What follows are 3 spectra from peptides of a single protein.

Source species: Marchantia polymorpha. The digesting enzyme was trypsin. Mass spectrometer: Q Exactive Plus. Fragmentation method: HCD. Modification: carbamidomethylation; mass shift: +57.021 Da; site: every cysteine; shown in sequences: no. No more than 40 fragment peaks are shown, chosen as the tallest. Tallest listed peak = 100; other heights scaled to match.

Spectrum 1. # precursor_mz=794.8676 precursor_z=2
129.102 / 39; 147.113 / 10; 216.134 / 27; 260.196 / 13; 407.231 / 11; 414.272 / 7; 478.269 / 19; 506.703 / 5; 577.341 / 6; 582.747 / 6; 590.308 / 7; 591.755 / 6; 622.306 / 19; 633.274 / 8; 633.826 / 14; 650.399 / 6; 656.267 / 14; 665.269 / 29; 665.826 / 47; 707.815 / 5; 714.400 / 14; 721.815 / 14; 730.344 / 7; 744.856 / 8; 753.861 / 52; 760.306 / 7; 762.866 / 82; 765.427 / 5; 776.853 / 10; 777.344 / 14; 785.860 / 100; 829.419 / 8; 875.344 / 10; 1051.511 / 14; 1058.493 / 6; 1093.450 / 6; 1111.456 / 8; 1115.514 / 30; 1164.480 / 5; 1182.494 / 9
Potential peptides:
#1 EESKGNDDHVAM(+15.99)IK (prob. 0.99)
What each peak is:
y1-H2O	129.102
y1	147.113
int. SK	216.134
y2	260.196
y3	407.231
y4-CH4SO	414.272
y4	478.269
b9++	506.703
y5	577.341
b11-H2O++	582.747
y11-CH4SO++	590.308
b11++	591.755
y11++	622.306
y12-CH4SO++	633.826
y6-CH4SO	650.399
b12-H2O++	656.267
b12++	665.269
y12++	665.826
y6	714.400
b13++	721.815
y13++	730.344
b7	760.306
prec-CH4SO++	762.866
y7-CH4SO	765.427
prec-H2O++	785.860
y7	829.419
b8	875.344
y10-CH4SO	1051.511
y9	1058.493
b10-H2O	1093.450
b10	1111.456
y10	1115.514
b11-H2O	1164.480
b11	1182.494

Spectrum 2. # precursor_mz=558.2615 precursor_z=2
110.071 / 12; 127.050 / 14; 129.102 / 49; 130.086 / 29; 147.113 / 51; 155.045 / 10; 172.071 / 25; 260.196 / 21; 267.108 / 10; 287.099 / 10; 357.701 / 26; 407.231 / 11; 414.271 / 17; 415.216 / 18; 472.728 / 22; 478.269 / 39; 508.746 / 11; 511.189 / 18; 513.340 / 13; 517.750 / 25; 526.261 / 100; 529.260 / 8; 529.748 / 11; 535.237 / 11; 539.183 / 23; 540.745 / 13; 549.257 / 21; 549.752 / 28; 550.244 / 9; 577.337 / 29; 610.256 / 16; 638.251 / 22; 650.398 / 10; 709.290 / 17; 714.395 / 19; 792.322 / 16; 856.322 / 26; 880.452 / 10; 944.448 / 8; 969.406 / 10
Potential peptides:
#1 GNDDHVAM(+15.99)IK (prob. 0.99)
What each peak is:
imm(H)	110.071
y1-H2O	129.102
y1-NH3	130.086
y1	147.113
b2-NH3	155.045
b2	172.071
y2	260.196
b3	287.099
y6++	357.701
y3	407.231
y4-CH4SO	414.271
y7++	415.216
y8++	472.728
y4	478.269
a5	511.189
y5-CH4SO	513.340
prec-CH4SO++	526.261
y9++	529.748
b5	539.183
prec-H2O++	549.257
prec-NH3++	549.752
y5	577.337
a6	610.256
b6	638.251
y6-CH4SO	650.398
b7	709.290
y6	714.395
b8-CH4SO	792.322
b8	856.322
y8-CH4SO	880.452
y8	944.448
b9	969.406

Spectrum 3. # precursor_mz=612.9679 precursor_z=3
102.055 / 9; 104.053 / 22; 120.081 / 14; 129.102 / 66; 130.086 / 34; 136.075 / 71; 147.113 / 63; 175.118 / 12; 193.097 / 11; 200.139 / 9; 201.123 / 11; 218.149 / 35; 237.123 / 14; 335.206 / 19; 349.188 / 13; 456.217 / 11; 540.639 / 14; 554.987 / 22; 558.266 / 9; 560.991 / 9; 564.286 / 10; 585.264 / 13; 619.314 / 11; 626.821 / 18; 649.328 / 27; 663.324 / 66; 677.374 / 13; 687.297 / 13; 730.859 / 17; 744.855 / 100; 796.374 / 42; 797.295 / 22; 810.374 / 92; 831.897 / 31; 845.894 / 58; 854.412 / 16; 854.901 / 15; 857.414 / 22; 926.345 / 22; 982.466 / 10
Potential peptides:
#1 (+42.01)-AARDELREENVYMAK (prob. 0.99)
What each peak is:
imm(E)	102.055
imm(M)	104.053
y1-H2O	129.102
y1-NH3	130.086
imm(Y)	136.075
y1	147.113
y2-H2O	200.139
y2-NH3	201.123
y2	218.149
y3	349.188
b4	456.217
b5	585.264
y10++	626.821
b11++	663.324
b12++	744.855
b13++	810.374
b14++	845.894
y7	854.412

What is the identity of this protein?
14-3-3 domain-containing protein (AXG93_1130s1190, A0A176VJA6).

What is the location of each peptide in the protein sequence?
AARDELREENVYMAK (2-16), EESKGNDDHVAMIK (76-89), GNDDHVAMIK (80-89).

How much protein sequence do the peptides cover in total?
Covered residues: 29/260 (11%).